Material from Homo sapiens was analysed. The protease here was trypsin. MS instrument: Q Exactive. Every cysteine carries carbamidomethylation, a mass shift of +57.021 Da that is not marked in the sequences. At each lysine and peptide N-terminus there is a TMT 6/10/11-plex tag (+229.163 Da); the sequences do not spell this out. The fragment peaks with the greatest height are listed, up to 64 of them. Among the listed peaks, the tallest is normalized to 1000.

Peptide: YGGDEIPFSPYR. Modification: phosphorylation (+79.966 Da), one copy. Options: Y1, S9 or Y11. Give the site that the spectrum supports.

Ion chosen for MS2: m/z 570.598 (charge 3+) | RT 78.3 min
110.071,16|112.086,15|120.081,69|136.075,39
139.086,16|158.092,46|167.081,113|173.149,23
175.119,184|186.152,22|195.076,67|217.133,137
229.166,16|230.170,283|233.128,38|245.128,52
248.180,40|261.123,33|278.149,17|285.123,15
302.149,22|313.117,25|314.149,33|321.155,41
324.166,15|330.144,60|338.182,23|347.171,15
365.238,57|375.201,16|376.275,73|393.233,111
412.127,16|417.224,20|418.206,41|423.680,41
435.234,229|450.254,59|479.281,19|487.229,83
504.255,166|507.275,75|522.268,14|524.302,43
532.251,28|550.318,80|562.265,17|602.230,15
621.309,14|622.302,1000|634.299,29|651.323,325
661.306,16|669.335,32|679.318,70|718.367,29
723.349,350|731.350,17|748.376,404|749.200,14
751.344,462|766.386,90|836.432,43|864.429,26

Modification site S9, peptide YGGDEIPFS(+79.97)PYR. S9, not Y11, is consistent with y2 at 338.182 and y3 at 435.234. Checked against b1 at 393.233, b4 at 622.302 and b5 at 751.344: S9 fits, no fit for Y1.

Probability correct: 99%
What each peak is:
112.086 Imm-R-NH3
120.081 Imm-F
136.075 Imm-Y
158.092 y1-NH3
175.119 y1
217.133 PF-CO internal
230.170 tag ion
233.128 PY-CO internal
245.128 PF internal
261.123 PY internal
321.155 y2-NH3
338.182 y2
365.238 a1
393.233 b1
412.127 PFS(+79.97) internal
417.224 y3-H2O
418.206 y3-NH3
423.680 y6(2+)
435.234 y3
450.254 b2
479.281 a3
504.255 y4-H3PO4
507.275 b3
602.230 y4
622.302 b4
651.323 y5-H3PO4
723.349 a5
748.376 y6-H3PO4
751.344 b5
836.432 a6
864.429 b6